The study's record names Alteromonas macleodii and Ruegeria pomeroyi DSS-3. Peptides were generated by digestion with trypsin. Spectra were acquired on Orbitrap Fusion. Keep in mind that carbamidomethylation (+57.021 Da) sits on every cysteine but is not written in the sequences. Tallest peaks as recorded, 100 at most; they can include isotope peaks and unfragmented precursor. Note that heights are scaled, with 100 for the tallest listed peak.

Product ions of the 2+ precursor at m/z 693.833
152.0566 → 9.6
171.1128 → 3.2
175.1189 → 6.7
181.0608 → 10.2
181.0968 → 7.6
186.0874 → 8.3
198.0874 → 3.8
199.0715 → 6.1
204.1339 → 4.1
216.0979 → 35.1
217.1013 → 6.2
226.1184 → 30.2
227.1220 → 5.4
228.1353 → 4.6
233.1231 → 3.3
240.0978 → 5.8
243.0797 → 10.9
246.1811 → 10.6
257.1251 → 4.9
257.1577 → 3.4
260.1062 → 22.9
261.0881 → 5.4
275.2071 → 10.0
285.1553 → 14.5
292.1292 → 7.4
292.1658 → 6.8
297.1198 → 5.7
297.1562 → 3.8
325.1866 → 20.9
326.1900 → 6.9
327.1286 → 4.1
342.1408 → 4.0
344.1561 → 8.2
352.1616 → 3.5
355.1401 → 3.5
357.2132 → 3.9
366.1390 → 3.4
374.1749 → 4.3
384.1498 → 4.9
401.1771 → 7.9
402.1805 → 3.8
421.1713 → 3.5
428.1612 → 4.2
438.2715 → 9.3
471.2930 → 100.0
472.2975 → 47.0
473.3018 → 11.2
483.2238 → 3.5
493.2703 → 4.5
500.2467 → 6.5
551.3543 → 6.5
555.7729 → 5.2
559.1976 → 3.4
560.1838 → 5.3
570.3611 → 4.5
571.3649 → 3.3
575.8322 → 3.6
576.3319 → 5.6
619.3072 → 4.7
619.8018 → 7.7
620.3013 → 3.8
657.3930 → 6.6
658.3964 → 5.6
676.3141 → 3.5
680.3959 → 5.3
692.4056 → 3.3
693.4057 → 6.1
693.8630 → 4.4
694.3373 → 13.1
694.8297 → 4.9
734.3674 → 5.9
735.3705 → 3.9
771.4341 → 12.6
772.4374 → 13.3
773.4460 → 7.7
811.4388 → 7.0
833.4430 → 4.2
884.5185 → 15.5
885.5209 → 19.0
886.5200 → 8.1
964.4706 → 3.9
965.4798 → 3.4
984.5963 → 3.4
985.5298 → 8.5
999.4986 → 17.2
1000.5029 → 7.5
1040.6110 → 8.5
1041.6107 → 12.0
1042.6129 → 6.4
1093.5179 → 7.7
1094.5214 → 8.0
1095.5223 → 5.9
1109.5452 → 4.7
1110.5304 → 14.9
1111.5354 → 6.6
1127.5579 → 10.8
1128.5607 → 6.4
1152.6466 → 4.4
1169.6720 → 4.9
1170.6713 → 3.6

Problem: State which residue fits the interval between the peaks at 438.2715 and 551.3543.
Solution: The observed gap, 113.0828, agrees with the residue mass of leucine or isoleucine (L/I), 113.0841.

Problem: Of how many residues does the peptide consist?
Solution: It contains 11 residues.

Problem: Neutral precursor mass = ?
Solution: 1385.651 Da, i.e. (m/z − 1.00728) × 2.

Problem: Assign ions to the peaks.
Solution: 243.08 b(2)-NH3, 260.11 b(2), 275.21 y(2), 374.17 internal-MEL, 428.16 b(4)-NH3, 438.27 y(3), 551.35 y(4), 555.77 y(9)-NH3 2+, 559.20 b(5)-NH3, 619.31 y(10)-H2O 2+, 619.80 y(10)-NH3 2+, 620.30 y(10)-NH3 2+ isotope, 680.40 y(5), 811.44 y(6), 999.50 y(8), 1000.50 y(8) isotope, 1109.55 y(9)-H2O, 1110.53 y(9)-NH3, 1111.54 y(9)-NH3 isotope, 1127.56 y(9), 1128.56 y(9) isotope

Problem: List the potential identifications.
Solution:
1. MQQGMMELYKK (99%)
Likely co-fragmented peptide: SQQGVINSVPQVK, charge 2, m/z 692.38; its peaks: 216.10 b(2), 246.18 y(2), 344.16 b(3), 401.18 b(4), 471.29 y(4), 500.25 b(5), 570.36 y(5), 657.39 y(6), 771.43 y(7), 884.52 y(8), 1040.61 y(10)